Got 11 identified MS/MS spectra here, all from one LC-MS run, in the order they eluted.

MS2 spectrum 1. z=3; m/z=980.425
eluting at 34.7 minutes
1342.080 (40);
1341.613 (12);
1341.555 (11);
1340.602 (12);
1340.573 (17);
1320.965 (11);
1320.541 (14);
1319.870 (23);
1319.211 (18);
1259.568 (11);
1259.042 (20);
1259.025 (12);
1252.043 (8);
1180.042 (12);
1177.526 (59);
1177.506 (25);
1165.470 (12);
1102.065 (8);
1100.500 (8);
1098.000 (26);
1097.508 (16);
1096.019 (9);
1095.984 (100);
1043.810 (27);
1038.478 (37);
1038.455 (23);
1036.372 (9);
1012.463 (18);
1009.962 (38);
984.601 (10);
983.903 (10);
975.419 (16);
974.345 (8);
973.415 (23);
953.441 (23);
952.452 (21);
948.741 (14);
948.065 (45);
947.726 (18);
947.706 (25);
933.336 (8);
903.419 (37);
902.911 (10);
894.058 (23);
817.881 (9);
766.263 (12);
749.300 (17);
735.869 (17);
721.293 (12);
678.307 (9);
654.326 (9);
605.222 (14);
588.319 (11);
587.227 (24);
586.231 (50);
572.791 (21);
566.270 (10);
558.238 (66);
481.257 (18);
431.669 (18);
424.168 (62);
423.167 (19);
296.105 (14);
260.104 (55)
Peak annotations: 572.79 y10++ | 654.33 y11++ | 735.87 y12++ | 902.91 y15++ | 952.45 y16++ | 1009.96 y17++ | 1038.48 y18++ | 1095.98 y19++ | 1177.53 y20++ | 1259.04 y21++ | 1340.57 y22++ | 894.06 y22+++ | 260.10 b2 | 423.17 b3 | 586.23 b4 | 749.30 b5 | 1036.37 b8 | 558.24 a4 | 605.22 int YYYD
Possible sequences:
  VC(cam)YYYDGDVGNYYYGQGHPMKPHR, probability 0.90
Matched intensity: 43%
Taxon: Homo sapiens

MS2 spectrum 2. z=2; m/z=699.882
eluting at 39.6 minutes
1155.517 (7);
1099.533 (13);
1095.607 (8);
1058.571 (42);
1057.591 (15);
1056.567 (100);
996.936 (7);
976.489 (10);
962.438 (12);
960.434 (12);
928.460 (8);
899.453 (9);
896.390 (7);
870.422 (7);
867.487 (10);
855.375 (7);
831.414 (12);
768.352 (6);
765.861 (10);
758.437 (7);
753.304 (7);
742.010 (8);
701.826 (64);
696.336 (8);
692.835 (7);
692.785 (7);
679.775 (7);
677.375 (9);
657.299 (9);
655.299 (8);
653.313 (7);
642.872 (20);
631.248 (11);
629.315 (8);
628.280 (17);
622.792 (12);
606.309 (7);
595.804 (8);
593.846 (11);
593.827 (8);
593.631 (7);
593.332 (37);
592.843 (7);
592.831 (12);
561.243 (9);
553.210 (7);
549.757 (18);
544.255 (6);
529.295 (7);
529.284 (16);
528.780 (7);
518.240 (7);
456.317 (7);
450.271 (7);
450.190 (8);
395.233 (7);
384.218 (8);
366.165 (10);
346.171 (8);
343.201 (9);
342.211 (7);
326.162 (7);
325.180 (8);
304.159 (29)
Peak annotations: 304.16 y2 | 758.44 y6 | 1056.57 y9 | 528.78 y9++ | 592.83 y10++ | 343.20 b3 | 867.49 b8 | 1095.61 b10 | 325.18 b3-H2O
Possible sequences:
  DVKPSNILLDER, probability 0.90
Matched intensity: 23%
Taxon: Homo sapiens

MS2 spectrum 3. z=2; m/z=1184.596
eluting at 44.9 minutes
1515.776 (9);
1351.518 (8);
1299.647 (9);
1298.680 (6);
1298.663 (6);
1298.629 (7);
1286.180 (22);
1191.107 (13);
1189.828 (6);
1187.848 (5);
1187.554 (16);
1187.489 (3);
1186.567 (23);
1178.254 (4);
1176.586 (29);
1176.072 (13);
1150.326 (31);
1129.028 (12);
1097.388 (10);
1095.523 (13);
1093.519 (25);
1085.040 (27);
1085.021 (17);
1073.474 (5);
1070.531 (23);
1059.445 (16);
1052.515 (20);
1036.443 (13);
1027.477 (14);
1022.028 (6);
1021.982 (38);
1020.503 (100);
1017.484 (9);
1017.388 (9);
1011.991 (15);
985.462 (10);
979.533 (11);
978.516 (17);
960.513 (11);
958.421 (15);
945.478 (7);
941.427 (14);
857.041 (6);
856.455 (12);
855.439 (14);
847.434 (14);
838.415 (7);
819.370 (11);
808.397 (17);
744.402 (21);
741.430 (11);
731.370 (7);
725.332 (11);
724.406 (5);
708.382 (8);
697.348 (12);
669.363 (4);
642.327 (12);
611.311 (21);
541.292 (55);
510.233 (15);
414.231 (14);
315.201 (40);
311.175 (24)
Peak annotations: 315.20 y3 | 541.29 y5 | 1298.66 y13 | 1020.50 y20++ | 611.31 b6 | 724.41 b7 | 855.44 b8 | 1070.53 b10 | 1011.99 y20-NH3++ | 311.18 b3-H2O | 838.42 b8-NH3 | 1052.52 b10-H2O | 1176.07 precursor-NH3++
Possible sequences:
  LSQPGQLMSQPSTASNSLPEPAK, probability 0.90
Matched intensity: 34%
Taxon: Homo sapiens

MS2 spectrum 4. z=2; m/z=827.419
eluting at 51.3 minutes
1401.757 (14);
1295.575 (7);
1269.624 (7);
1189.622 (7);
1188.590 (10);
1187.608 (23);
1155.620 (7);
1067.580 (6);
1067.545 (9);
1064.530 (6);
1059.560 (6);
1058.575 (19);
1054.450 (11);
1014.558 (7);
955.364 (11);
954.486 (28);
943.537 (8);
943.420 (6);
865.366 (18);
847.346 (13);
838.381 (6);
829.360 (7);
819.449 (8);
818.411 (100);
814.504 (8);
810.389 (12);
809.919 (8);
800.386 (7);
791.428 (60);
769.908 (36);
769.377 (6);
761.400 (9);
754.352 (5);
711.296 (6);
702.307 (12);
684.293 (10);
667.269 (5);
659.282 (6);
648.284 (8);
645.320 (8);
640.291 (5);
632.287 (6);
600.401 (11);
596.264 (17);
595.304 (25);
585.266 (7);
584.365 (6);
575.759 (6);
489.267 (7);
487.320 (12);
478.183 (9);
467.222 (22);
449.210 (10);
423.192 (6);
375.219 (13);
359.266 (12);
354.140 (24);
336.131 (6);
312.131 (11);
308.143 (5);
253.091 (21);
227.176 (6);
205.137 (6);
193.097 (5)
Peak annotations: 359.27 y3 | 487.32 y4 | 600.40 y5 | 814.50 y7 | 943.54 y8 | 1058.58 y9 | 1187.61 y10 | 1401.76 y12 | 769.91 y13++ | 253.09 b2 | 354.14 b3 | 467.22 b4 | 596.26 b5 | 711.30 b6 | 955.36 b8 | 478.18 b8++ | 1054.45 b9 | 1295.58 b11 | 648.28 b11++ | 761.40 y13-NH3++ | 336.13 b3-H2O | 449.21 b4-H2O | 818.41 precursor-H2O++
Possible sequences:
  DHTLEDEDVIQIVK, probability 0.99
Matched intensity: 50%
Taxon: Homo sapiens
Likely also present: GSGQGDSLYPVGYLDK (2+, m/z 828.40): 595.30 y5 | 702.31 b8 | 791.43 y7 | 865.37 b9 | 954.49 y8 | 1067.58 y9 | 1269.62 y11

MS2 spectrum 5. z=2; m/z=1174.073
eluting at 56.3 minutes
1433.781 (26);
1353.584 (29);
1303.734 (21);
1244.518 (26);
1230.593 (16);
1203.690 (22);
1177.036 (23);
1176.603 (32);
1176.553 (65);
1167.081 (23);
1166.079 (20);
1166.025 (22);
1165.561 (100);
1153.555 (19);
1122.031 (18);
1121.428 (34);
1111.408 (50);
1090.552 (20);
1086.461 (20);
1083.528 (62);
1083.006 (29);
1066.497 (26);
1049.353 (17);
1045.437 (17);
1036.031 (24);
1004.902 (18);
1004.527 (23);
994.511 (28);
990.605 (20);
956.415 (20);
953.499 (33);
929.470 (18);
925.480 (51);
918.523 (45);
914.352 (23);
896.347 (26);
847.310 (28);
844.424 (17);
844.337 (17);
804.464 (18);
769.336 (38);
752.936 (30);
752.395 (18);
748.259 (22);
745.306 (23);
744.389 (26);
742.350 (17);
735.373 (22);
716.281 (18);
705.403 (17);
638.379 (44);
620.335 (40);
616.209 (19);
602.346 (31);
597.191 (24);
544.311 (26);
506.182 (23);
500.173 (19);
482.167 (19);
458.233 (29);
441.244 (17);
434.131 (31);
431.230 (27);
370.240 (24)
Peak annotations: 500.17 y4 | 914.35 y8 | 370.24 b4 | 705.40 b7 | 804.46 b8 | 918.52 b9 | 1203.69 b12 | 602.35 b12++ | 1433.78 b14 | 1083.53 b21++ | 482.17 y4-H2O | 597.19 y5-H2O | 896.35 y8-H2O | 744.39 b15-NH3++ | 994.51 b20-H2O++ | 1165.56 precursor-NH3++ | 434.13 int DGTC(cam)
Possible sequences:
  LAGKPTHVNVSVVMAEVDGTC(cam)Y, probability 0.90
Matched intensity: 31%
Taxon: Homo sapiens

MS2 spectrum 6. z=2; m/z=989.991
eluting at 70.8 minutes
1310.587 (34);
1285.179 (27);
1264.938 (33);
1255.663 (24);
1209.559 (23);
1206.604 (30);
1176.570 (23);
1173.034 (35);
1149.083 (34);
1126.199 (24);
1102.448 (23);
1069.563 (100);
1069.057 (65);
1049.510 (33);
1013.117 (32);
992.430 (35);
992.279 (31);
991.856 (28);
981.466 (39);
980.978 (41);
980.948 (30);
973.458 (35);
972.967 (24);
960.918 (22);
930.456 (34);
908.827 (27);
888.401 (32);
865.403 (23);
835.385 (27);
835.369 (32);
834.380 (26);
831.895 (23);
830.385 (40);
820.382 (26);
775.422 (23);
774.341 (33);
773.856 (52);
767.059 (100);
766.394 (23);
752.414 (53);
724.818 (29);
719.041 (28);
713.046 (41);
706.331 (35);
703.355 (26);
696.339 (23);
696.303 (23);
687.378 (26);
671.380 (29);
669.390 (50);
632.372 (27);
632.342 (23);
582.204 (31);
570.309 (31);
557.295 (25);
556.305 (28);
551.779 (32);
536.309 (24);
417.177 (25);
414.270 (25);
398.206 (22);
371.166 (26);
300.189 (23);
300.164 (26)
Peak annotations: 706.33 y6 | 835.39 y7 | 1049.51 y9 | 1209.56 y10 | 1310.59 y11 | 556.31 b5 | 669.39 b6 | 930.46 b8 | 752.41 b7-H2O | 980.98 precursor-H2O++ | 981.47 precursor-NH3++
Possible sequences:
  LDIVDLTC(cam)LTEQNSTEK, probability 0.90
Matched intensity: 19%
Taxon: Homo sapiens

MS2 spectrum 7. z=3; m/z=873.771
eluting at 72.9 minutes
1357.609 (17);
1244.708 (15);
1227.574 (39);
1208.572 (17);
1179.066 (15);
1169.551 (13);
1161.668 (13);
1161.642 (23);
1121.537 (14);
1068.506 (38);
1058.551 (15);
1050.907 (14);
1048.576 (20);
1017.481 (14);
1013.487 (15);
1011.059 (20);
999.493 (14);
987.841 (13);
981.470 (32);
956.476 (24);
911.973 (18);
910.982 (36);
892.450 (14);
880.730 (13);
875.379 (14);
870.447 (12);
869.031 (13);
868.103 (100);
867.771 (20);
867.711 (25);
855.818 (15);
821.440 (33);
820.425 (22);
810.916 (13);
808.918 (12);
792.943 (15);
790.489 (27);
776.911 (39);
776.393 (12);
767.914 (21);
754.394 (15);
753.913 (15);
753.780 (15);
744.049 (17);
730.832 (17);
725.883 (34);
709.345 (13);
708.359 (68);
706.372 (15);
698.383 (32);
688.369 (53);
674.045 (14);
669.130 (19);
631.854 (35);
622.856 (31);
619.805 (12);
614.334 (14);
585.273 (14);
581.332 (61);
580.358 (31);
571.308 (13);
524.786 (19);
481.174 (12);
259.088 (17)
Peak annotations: 708.36 y6 | 821.44 y7 | 981.47 y8 | 1068.51 y9 | 1169.55 y10 | 585.27 y10++ | 1357.61 y12 | 580.36 b6 | 790.49 b8 | 1048.58 b10 | 524.79 b10++ | 1161.67 b11 | 581.33 b11++ | 631.85 b12++ | 725.88 b14++ | 956.48 b18++ | 1208.57 y11-H2O | 1244.71 b12-H2O | 622.86 b12-H2O++ | 688.37 b13-H2O++ | 767.91 b15-NH3++ | 810.92 b16-H2O++ | 867.77 precursor-H2O+++ | 868.10 precursor-NH3+++
Possible sequences:
  LRPAAAPLEELTMGTSC(cam)LPDTFTK, probability 0.90
Matched intensity: 52%
Taxon: Homo sapiens

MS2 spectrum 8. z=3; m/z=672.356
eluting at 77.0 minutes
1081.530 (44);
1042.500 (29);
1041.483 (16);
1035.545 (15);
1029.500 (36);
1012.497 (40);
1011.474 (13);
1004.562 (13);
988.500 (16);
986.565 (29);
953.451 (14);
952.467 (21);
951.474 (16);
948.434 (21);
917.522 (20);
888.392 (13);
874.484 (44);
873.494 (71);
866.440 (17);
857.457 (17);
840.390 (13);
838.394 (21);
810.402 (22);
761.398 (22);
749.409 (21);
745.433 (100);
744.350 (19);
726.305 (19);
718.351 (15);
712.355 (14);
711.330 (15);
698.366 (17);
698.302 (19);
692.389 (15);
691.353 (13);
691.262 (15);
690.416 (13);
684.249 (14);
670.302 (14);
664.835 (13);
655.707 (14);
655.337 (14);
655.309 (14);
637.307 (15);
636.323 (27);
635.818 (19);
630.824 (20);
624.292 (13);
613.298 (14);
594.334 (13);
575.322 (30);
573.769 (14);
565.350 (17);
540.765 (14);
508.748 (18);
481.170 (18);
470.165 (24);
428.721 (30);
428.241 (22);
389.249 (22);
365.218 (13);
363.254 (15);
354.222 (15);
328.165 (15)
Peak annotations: 389.25 y3 | 575.32 y4 | 745.43 y6 | 873.49 y7 | 986.57 y8 | 749.41 y13++ | 655.31 b6 | 328.17 b6++ | 1029.50 b10 | 635.82 b12++ | 428.24 y7-H2O++ | 857.46 y15-H2O++ | 637.31 b6-H2O | 1011.47 b10-H2O | 655.34 b13-H2O++ | 712.36 b14-NH3++ | 636.32 b12++ isotope
Possible sequences:
  SPVFSHLSSSLQGLWTIR, probability 0.90
Matched intensity: 35%
Taxon: Homo sapiens

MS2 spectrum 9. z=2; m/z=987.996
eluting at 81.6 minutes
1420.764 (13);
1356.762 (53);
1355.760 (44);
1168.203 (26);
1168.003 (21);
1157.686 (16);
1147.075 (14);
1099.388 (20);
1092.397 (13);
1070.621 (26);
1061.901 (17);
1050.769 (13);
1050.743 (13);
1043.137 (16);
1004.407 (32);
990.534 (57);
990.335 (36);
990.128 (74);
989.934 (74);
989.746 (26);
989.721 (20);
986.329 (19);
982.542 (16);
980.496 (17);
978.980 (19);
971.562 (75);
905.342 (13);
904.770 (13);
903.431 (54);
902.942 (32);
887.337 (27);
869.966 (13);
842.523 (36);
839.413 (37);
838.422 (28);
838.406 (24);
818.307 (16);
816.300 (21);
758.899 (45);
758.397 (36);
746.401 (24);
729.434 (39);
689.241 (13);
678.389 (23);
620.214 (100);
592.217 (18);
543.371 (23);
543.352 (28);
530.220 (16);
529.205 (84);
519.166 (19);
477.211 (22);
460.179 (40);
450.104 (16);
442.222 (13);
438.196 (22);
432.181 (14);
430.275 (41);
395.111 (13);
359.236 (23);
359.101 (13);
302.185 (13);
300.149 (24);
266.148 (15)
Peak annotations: 359.24 y3 | 430.28 y4 | 543.35 y5 | 729.43 y6 | 842.52 y7 | 971.56 y8 | 1070.62 y9 | 1157.69 y10 | 1355.76 y12 | 678.39 y12++ | 758.40 y13++ | 838.42 y14++ | 902.94 y15++ | 300.15 b3 | 460.18 b4 | 620.21 b5 | 818.31 b7 | 905.34 b8 | 1004.41 b9 | 887.34 b8-H2O | 592.22 a5 | 978.98 precursor-H2O++ | 519.17 int C(cam)C(cam)PT | 758.90 y13++ isotope | 1356.76 y12 isotope
Possible sequences:
  AVEC(cam)C(cam)PTSVELWLALAR, probability 0.99
Matched intensity: 47%
Taxon: Homo sapiens

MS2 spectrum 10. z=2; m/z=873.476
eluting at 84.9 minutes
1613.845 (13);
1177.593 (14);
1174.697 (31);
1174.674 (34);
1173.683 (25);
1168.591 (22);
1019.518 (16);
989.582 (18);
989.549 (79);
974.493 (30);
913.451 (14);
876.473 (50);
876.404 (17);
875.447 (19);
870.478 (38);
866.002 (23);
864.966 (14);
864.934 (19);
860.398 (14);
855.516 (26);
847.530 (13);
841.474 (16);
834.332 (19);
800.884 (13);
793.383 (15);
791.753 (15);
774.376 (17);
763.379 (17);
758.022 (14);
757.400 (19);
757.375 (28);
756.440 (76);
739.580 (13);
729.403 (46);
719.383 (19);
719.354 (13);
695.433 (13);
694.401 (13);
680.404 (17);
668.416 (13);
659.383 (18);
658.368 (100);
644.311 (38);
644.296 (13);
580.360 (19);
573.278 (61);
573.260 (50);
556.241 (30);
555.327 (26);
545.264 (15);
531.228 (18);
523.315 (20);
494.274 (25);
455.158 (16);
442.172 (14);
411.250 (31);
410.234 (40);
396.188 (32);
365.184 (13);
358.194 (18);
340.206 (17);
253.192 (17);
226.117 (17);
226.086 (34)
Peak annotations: 658.37 y5 | 729.40 y6 | 876.47 y7 | 989.55 y8 | 1173.68 y10 | 756.44 y14++ | 573.28 b6 | 644.31 b7 | 757.40 b8 | 870.48 b9 | 396.19 b5-CH4SO | 442.17 b5-H2O | 841.47 precursor-CH4SO++ | 864.97 precursor-NH3++ | 226.12 int PGA
Possible sequences:
  M(ox)SPGALAIIFAPC(cam)LLR, probability 0.90
Matched intensity: 39%
Taxon: Homo sapiens

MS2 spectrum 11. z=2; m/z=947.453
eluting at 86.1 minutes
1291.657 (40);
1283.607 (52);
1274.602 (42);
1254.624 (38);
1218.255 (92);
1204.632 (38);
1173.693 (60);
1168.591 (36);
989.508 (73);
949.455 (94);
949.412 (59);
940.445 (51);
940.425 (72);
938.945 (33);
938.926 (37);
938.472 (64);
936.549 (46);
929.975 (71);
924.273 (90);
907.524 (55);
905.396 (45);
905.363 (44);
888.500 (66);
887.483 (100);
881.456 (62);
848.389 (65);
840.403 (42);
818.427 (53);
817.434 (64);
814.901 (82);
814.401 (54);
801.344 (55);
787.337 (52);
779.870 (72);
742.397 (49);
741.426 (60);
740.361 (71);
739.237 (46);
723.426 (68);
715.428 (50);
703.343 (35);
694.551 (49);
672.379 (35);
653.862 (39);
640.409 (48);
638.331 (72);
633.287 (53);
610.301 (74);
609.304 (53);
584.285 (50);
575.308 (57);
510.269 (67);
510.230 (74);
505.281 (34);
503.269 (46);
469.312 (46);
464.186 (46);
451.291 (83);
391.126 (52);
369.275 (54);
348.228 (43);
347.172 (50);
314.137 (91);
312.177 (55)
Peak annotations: 347.17 y3 | 510.23 y4 | 609.30 y5 | 940.45 y8 | 1283.61 y11 | 451.29 b4 | 740.36 b6 | 938.47 precursor-H2O++ | 938.95 precursor-NH3++
Possible sequences:
  (pyro)-QLLLC(cam)ETLTETVYGDR, probability 0.90
Matched intensity: 15%
Taxon: Homo sapiens

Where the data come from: Derived from Homo sapiens. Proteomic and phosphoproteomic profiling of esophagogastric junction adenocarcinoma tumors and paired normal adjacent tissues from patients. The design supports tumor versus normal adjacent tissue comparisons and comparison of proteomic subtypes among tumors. Proteolytic enzyme: trypsin. The instrument was autoflex.